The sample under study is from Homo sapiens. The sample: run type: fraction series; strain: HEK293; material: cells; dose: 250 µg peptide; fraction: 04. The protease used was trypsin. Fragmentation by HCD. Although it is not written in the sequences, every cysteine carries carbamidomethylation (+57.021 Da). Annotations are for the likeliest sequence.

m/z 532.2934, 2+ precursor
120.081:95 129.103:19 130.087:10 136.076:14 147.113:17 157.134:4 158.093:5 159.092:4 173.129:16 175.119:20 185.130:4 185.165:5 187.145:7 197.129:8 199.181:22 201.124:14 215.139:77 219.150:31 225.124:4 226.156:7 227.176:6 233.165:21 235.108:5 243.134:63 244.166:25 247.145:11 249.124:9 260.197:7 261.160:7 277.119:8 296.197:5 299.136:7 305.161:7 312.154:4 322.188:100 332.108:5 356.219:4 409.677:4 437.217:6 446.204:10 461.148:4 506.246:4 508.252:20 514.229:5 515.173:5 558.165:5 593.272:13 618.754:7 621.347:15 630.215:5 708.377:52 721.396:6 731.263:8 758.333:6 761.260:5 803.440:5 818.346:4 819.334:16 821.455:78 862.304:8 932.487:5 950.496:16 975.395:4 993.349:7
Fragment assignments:
175.12,y1
322.19,y2
437.22,y3
508.25,y4
821.46,y7
950.50,y8
243.13,b2
356.22,b3
158.09,y1-17
305.16,y2-17
803.44,y7-18
932.49,y8-18
225.12,b2-18
215.14,a2
157.13,internal LA-28
173.13,internal LS-28
185.13,internal LA
201.12,internal LS
120.08,imm F
Sequence: LQ[Deamidated]LSLADFR, probability 0.99
Modifications: deamidation on Q2
Formula: C48H78N12O15
Calculated mass: 1062.5710 Da
Explained intensity: 54%
Bond coverage: 7 of 8
Precursor neutral mass: 1062.572 Da
Residues whose order the peaks leave open: S4-L5